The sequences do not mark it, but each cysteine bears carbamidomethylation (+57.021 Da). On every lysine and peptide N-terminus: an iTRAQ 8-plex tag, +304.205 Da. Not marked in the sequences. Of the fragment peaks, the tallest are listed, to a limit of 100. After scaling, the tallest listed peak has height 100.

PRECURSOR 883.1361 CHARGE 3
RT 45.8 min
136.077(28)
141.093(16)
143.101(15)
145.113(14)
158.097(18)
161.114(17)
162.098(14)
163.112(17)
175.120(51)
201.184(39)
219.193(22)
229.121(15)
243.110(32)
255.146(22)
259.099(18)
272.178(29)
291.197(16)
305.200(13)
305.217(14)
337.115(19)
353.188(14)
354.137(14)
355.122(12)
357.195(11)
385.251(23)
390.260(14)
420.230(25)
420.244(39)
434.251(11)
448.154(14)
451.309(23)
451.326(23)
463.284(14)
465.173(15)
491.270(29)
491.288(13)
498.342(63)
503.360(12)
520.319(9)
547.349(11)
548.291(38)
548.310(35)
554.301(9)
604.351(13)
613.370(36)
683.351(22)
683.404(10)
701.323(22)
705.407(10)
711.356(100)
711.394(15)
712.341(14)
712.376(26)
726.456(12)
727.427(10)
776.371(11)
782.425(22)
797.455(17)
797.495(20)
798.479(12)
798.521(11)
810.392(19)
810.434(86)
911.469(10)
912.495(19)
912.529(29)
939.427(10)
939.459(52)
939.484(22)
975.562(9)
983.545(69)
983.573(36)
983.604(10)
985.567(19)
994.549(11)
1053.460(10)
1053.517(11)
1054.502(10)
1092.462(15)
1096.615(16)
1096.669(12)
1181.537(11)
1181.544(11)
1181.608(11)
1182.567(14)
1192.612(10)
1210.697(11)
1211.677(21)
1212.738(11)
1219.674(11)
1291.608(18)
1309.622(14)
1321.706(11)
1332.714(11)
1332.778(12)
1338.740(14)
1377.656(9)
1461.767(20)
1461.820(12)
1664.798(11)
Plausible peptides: {"DAGYVENQQQNIADAIDLLPR": "secure, 99%"}
Modifications: only the fixed ones; Formula: C107[13C]7H183N32[15N]O39; Precursor error: +11.6 ppm; Share of listed intensity explained: 39%; Protein match: MINDY deubiquitinase domain-containing protein (Ahy_B05g079158, A0A444Z918); Residues: 118-138; Species: Arachis hypogaea; Observed mass: 2646.386 Da
Labelled peaks:
| m/z | ion |
|---|---|
| 711.356 | b4 |
| 810.434 | b5 |
| 983.545 | y9 |
| 498.342 | y4 |
| 175.120 | y1 |
| 420.244 | b1 |
| 548.291 | b3 |
| 613.370 | y5 |
| 491.270 | b2 |
| 912.529 | y8 |
| 136.077 | imm(Y) |
| 385.251 | y3 |
| 939.484 | b6 |
| 255.146 | y2-NH3 |
| 797.495 | y7 |
| 1291.608 | b9-H2O |
| 1096.615 | y10 |
| 1309.622 | b9 |
| 1338.740 | y12 |
| 463.284 | a2 |
| 726.456 | y6 |
| 1321.706 | y12-NH3 |
| 1664.798 | b12 |
| 1053.517 | b7 |
| 1210.697 | y11 |

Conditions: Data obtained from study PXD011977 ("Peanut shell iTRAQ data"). Taxonomy: Arachis hypogaea. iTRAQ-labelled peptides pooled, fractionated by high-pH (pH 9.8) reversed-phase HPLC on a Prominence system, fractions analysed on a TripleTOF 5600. Sample details: run type: fraction series; material: shell; extract: high-pH reversed-phase peptide fraction; itraq channels: mixed treatment conditions. Proteins were proteolysed with trypsin. What were the spectra measured on? TripleTOF 5600.